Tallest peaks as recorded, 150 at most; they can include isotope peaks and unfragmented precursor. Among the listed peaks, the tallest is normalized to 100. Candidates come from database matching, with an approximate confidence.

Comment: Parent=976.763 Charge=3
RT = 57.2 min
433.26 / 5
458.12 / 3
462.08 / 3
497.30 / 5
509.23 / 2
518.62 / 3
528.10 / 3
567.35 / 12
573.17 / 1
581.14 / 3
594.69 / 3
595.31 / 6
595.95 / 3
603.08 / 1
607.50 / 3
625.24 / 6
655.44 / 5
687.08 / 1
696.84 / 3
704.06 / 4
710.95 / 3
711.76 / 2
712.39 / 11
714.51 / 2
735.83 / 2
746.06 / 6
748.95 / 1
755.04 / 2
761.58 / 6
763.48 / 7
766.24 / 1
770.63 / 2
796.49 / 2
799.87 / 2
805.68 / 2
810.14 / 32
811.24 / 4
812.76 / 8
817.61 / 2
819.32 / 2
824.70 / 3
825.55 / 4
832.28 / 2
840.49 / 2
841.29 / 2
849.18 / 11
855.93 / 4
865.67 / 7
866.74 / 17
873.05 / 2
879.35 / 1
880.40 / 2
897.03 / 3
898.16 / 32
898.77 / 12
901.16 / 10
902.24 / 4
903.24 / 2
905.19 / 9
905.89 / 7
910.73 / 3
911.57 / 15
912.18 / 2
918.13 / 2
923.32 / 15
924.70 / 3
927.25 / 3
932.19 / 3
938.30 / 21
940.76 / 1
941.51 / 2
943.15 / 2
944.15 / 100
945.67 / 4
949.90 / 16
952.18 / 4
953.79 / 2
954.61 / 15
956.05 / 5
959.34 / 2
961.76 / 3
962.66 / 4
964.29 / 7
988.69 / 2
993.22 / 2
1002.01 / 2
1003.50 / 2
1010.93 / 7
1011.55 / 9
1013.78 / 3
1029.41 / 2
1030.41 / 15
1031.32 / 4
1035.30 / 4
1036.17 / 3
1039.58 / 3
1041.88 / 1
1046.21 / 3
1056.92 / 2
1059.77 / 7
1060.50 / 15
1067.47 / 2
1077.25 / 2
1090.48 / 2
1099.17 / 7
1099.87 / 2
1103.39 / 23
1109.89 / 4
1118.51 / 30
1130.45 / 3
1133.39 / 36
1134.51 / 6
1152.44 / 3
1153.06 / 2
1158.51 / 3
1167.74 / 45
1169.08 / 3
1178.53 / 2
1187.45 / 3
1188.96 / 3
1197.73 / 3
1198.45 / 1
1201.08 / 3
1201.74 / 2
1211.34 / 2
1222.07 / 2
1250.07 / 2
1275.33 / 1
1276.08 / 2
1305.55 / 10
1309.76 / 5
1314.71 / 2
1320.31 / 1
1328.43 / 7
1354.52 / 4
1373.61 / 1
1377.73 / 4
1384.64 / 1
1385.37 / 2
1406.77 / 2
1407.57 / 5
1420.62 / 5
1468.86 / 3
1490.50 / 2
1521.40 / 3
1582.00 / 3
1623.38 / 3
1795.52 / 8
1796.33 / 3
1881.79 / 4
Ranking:
  LHYT[Phospho]PPLQS[Phospho]PITDGDPLLGQS[Phospho]PWR [possible]
  LHY[Phospho]TPPLQS[Phospho]PITDGDPLLGQS[Phospho]PWR [unlikely]
The site of the modification is ambiguous.
Precursor neutral mass: 2927.267 Da
Peak labels (top candidate):
| m/z | ion |
|---|---|
| 944.15 | precursor-H3PO4 3+ |
| 1167.74 | y20 2+ |
| 1133.39 | y9 |
| 810.14 | y6 |
| 1103.39 | b20-H3PO4 2+ |
| 866.74 | y15 2+ |
| 949.90 | y16 2+ |
| 954.61 | b17-H3PO4 2+ |
| 1030.41 | b8 |
| 923.32 | y7 |
| 898.77 | b15 2+ |
| 567.35 | y9 2+ |
| 712.39 | y6-H3PO4 or y13-H3PO4 2+ |
| 849.18 | b15-H3PO4 2+ |
| 1305.55 | y11 |
| 901.16 | y16-H3PO4 2+ |
| 905.19 | y7-H2O |
| 812.76 | b13 2+ |
| 1795.52 | b15 |
| 1010.93 | b18-H3PO4 2+ |
| 1328.43 | b23-H3PO4 2+ |
| 763.48 | b13-H3PO4 2+ |
| 625.24 | y4 |
| 1134.51 | y9 iso1 |
| 1420.62 | y12 |
| 1407.57 | b11 |
| 1031.32 | b8 iso1 |
| 811.24 | y6 iso1 |
| 1152.44 | b20 2+ |
| 710.95 | y12 2+ |
| 1013.78 | y17 2+ |
| 1039.58 | b19-H3PO4 2+ |
| 458.12 | y3 |
| 1796.33 | b15 iso1 |

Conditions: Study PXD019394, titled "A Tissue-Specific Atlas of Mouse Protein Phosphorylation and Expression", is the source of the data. Source species: Mus musculus. The digesting enzyme was trypsin. Acquisition: CID on LTQ Orbitrap. Fragments were measured at unit resolution, so match them within 0.5 m/z.